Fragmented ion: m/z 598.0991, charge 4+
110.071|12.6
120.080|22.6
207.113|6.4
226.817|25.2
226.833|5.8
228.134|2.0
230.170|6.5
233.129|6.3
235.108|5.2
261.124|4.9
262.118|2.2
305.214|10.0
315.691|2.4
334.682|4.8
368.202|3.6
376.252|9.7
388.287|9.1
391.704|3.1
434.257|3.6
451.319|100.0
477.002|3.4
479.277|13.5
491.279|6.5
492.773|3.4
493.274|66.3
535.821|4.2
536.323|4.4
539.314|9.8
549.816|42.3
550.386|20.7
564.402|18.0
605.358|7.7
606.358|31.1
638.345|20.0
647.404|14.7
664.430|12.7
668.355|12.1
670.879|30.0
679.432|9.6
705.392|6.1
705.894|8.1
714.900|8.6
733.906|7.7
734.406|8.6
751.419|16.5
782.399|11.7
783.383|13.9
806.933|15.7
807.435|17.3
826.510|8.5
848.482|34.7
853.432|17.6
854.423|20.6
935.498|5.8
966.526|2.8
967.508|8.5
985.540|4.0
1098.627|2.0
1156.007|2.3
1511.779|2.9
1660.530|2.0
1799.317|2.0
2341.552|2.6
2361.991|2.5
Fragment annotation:
451.319	y1
550.386	y2
664.430	y3
434.257	b1
491.279	b2
638.345	b3
848.482	b5
985.540	b6
493.274	b6^2
1098.627	b7
549.816	b7^2
606.358	b8^2
670.879	b9^2
806.933	b12^2
647.404	y3-17
705.392	b10-18^2
733.906	b11-18^2
228.134	internal LN
110.071	immonium H
120.080	immonium F
305.214	intact tag
705.894	b10-18^2+i
734.406	b11-18^2+i
807.435	b12^2+i
Putative IDs:
1) [TMTpro]-EGFPLHLIESGQLNVK[TMTpro] (0.99)
Precursor error: +0.4 ppm
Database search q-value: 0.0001
From protein: UDP-N-acetylglucosamine--N-acetylmuramyl-(pentapeptide) pyrophosphoryl-undecaprenol N-acetylglucosamine transferase (murG, Q6MIG1)
Organism: Bdellovibrio bacteriovorus
Neutral mass: 2388.367 Da
Residues the ladder does not order: P4-L5, S10-Q12

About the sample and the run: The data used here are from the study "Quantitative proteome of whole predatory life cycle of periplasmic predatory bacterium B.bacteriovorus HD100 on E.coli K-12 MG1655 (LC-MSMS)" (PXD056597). Organism: Bdellovibrio bacteriovorus HD100. Experimental condition: strain: HD100 and K-12 MG1655; material: cell pellet; genotype: wild type; medium: Ca/HEPES buffer. Peptides were generated by digestion with trypsin. Which instrument? Orbitrap Fusion Lumos.